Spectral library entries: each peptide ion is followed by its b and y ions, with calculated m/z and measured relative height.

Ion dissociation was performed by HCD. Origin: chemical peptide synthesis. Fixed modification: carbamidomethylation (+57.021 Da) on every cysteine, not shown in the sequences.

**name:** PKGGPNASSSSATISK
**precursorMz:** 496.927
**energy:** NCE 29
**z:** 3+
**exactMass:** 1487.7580
m/e I assignment
1052.522 1 y11
938.479 7 y10
883.427 2 b10
867.442 50 y9
796.395 7 b9
780.410 100 y8
709.363 13 b8
696.360 6 y15^2+
693.378 78 y7
632.312 1 y14^2+
628.318 1 b14^2+
622.331 31 b7
606.346 51 y6
575.291 2 y12^2+
571.775 2 b13^2+
551.294 15 b6
519.314 23 y5
448.277 17 y4
434.225 2 y9^2+
398.701 6 b9^2+
390.709 5 y8^2+
355.185 17 b8^2+
347.229 8 y3
340.198 2 b4
311.669 16 b7^2+
276.150 3 b6^2+
234.145 20 y2
226.155 11 b2
219.129 1 b5^2+
147.113 5 y1
$$$$

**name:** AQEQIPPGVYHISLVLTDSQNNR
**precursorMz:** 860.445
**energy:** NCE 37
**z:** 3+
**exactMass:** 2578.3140
m/e I assignment
1912.988 6 y17
1758.913 4 y15
1659.845 12 y14
1496.782 21 y13
1359.723 37 y12
1246.639 78 y11
1159.607 16 y10
1046.522 25 y9
1005.524 100 y18^2+
956.997 18 y17^2+
947.454 39 y8
908.471 7 y16^2+
834.370 23 y7
748.894 5 y13^2+
733.322 12 y6
667.341 11 b6
618.295 80 y5
570.288 12 b5
531.263 4 y4
457.204 31 b4
403.205 4 y3
329.146 44 b3
289.162 4 y2
200.103 98 b2
175.119 17 y1
$$$$

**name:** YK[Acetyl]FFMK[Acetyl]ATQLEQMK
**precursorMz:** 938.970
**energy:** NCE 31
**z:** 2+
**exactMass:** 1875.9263
m/e I assignment
1543.765 44 y12
1396.696 38 y11
1249.628 40 y10
1118.587 42 y9
1101.544 3 b8
948.482 52 y8
929.459 5 b6
877.445 34 y7
776.397 12 y6
759.353 11 b5
648.339 22 y5
628.313 7 b4
551.276 1 b8^2+
535.254 20 y4
481.245 47 b3
406.212 11 y3
334.176 100 b2
278.153 8 y2
147.113 4 y1
$$$$

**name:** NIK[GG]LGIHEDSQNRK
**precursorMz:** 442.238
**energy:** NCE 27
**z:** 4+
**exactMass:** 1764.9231
m/e I assignment
1013.476 2 y8
876.417 9 y7
769.905 13 y12^2+
747.374 9 y6
648.836 46 y11^2+
632.347 11 y5
592.294 99 y10^2+
567.799 3 b9^2+
563.784 7 y9^2+
551.301 45 y13^3+
545.315 8 y4
540.613 5 b13^3+
513.606 100 y12^3+
507.242 44 y8^2+
470.272 10 b3
438.712 15 y7^2+
432.893 45 y11^3+
417.257 7 y3
395.199 20 y10^3+
376.191 6 y9^3+
374.191 4 y6^2+
338.497 13 y8^3+
316.677 24 y5^2+
303.214 2 y2
228.134 11 b2
147.113 8 y1
$$$$

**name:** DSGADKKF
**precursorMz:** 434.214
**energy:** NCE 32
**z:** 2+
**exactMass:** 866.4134
m/e I assignment
665.362 60 y6
608.340 24 y5
537.303 39 y4
422.276 28 y3
376.701 60 y7^2+
333.184 39 y6^2+
294.181 35 y2
203.066 42 b2
166.086 100 y1
$$$$

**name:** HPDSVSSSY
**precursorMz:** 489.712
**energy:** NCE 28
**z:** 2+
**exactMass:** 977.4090
m/e I assignment
797.342 48 b8
710.310 33 b7
623.278 28 b6
536.246 19 b5
443.177 2 y4
437.178 5 b4
356.145 5 y3
350.146 1 b3
312.143 6 b6^2+
269.113 61 y2
268.627 3 b5^2+
235.119 17 b2
182.081 100 y1
$$$$

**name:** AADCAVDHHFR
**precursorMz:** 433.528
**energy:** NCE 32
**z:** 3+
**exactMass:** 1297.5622
m/e I assignment
1041.468 4 y8
881.438 38 y7
810.401 44 y6
711.332 79 y5
614.270 18 y10^2+
596.305 100 y4
578.751 42 y9^2+
521.238 45 y8^2+
459.246 64 y3
441.222 36 y7^2+
405.704 21 y6^2+
356.170 17 y5^2+
322.187 47 y2
298.656 39 y4^2+
258.108 10 b3
230.127 7 y3^2+
175.119 30 y1
143.081 53 b2
$$$$

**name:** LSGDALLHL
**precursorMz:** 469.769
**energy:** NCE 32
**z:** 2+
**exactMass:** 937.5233
m/e I assignment
825.446 83 y8
807.436 11 b8
738.414 51 y7
681.393 9 y6
566.366 16 y5
557.293 7 b6
495.329 11 y4
444.209 15 b5
413.227 3 y8^2+
382.245 30 y3
373.172 3 b4
269.161 100 y2
201.123 31 b2
132.102 6 y1
$$$$

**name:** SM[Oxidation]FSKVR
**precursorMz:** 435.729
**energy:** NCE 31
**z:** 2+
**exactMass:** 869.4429
m/e I assignment
636.383 100 y5
489.314 45 y4
402.282 10 y3
392.213 13 y6^2+
382.143 2 b3
318.695 16 y5^2+
274.187 8 y2
235.075 23 b2
175.119 17 y1
$$$$